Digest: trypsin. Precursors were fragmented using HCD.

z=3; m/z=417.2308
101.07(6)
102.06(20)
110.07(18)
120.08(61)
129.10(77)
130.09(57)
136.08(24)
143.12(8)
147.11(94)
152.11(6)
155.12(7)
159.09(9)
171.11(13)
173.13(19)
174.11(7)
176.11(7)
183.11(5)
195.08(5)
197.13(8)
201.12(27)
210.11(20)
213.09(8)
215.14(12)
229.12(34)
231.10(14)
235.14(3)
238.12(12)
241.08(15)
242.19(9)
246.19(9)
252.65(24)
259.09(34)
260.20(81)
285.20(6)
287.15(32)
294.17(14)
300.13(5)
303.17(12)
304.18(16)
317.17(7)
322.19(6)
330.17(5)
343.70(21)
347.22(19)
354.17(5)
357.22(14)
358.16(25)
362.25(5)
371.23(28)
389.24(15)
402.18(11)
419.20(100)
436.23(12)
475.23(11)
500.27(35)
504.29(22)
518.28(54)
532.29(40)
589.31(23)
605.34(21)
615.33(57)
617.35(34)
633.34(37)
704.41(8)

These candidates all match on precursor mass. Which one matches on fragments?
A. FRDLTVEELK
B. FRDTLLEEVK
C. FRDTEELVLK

Answer: A
Matched b and y ions stand at 11 for A, 7 for B and 5 for C.

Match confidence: 0.99
What each peak is: 102.06 Imm-E, 120.08 Imm-F, 129.10 y1-H2O, 130.09 y1-NH3, 147.11 y1, 173.13 int. TV-CO, 183.11 int. TV-H2O, 197.13 int. LT-H2O, 201.12 int. TV, 210.11 b3^2+, 215.14 int. LT, 229.12 int. DL, 231.10 int. EE-CO, 241.08 int. EE-H2O, 242.19 y2-H2O, 259.09 int. EE, 260.20 y2, 287.15 b2-NH3, 304.18 b2, 317.17 b5^2+, 330.17 int. DLT, 358.16 int. VEE, 371.23 y3-H2O, 389.24 y3, 402.18 b3-NH3, 419.20 b3, 500.27 y4-H2O, 504.29 a4, 518.28 y4, 532.29 b4, 605.34 a5, 615.33 b5-H2O, 617.35 y5, 633.34 b5